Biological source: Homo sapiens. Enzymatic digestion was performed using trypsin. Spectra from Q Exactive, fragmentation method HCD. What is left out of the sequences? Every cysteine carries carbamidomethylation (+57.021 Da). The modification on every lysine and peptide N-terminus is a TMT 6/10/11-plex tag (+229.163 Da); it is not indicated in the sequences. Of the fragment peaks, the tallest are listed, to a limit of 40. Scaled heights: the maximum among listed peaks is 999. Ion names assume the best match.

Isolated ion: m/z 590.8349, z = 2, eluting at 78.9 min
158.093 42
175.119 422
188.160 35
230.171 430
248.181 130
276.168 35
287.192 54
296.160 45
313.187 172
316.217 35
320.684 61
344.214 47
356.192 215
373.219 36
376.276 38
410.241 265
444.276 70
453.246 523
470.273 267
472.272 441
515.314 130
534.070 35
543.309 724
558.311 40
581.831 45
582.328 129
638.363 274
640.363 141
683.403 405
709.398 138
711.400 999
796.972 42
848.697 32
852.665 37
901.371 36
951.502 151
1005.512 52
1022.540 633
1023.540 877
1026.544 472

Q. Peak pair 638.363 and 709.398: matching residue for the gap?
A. The distance between the peaks is 71.035, which fits the residue mass of alanine (A), 71.037.

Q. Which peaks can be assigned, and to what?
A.
175.119,y1
276.168,y2
373.219,y3
470.273,y4
638.363,y6
709.398,y7
287.192,b1
344.214,b2
472.272,b3
543.309,b4
640.363,b5
711.400,b6
158.093,y1-NH3
356.192,y3-NH3
453.246,y4-NH3
316.217,a2
444.276,a3
515.314,a4
683.403,a6
581.831,prec-H2O++
582.328,prec-NH3++
296.160,int PPT
230.171,cleaved tag

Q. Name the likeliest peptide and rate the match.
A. GGQAPAPPTR
Confidence in the match: 0.99

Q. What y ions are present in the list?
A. y1, y2, y3, y4, y6 and y7.

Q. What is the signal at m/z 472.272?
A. m/z 472.272 is due to b3, that is, the first 3 residues (GGQ), charge 1+.

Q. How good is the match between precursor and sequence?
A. The theoretical m/z is 590.8354, which gives an error of -0.9 ppm.

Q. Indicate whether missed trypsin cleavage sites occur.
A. There are none.